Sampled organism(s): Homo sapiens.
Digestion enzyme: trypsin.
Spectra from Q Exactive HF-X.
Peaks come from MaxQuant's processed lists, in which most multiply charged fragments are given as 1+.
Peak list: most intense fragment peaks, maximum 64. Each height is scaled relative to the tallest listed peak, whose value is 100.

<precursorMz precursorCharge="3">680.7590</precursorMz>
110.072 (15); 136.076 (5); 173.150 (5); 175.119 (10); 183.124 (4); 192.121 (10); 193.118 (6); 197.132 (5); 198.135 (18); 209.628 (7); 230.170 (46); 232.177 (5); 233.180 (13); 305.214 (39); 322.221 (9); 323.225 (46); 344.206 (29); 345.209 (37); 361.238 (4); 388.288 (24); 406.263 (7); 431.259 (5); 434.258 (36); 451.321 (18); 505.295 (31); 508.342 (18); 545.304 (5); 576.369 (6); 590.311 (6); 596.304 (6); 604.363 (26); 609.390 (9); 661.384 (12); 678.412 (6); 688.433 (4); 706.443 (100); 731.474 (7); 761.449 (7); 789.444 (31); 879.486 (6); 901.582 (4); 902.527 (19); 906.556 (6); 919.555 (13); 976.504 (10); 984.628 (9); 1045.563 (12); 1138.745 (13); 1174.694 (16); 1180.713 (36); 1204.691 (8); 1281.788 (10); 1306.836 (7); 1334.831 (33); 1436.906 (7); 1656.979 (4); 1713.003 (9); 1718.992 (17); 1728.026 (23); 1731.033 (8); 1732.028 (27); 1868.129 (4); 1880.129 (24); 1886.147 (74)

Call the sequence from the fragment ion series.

The precursor is at m/z 680.7590, its charge is 3+, and its neutral mass is 2039.255 Da.

With water plus a proton (19.018) as the starting point, the y ladder from the C-terminus reads:
y1 451.321: +432.303 = K(+304.21)
y2 508.342: +57.021 = G
y3 609.390: +101.048 = T
y4 706.443: +97.053 = P
y5 1138.745: +432.302 = K(+304.21)
y? 1436.906: +298.161 = residues left unassigned
From: last y ion; to: whole peptide (MH+); difference: 603.36 = a mass that would fit L/I + W, after taking off the terminal +304.21

b ions: N-terminus first, starting mass one proton (1.007):
b1 434.258: +433.251 = E with the terminal +304.21
b2 505.295: +71.037 = A
b3 604.363: +99.068 = V
b4 661.384: +57.021 = G
b5 789.444: +128.060 = Q
b6 902.527: +113.083 = L/I
b7 1334.831: +432.304 = K(+304.21)

(tmtpro)-EAVGQLK(tmtpro)PTGK(tmtpro), calculated mass 2039.256 Da, is the peptide that was matched. These steps cannot tell L from I.

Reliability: confident, 99%
Fragment matches:
305.214: cleaved tag
345.209: y4-17^2
406.263: a1
434.258: b1
451.321: y1
505.295: b2
508.342: y2
576.369: a3
604.363: b3
609.390: y3
661.384: b4
688.433: y4-18
706.443: y4
731.474: int(GQLK(tmtpro))
761.449: a5
789.444: b5
902.527: b6
1138.745: y5
1306.836: a7
1334.831: b7
1436.906: y8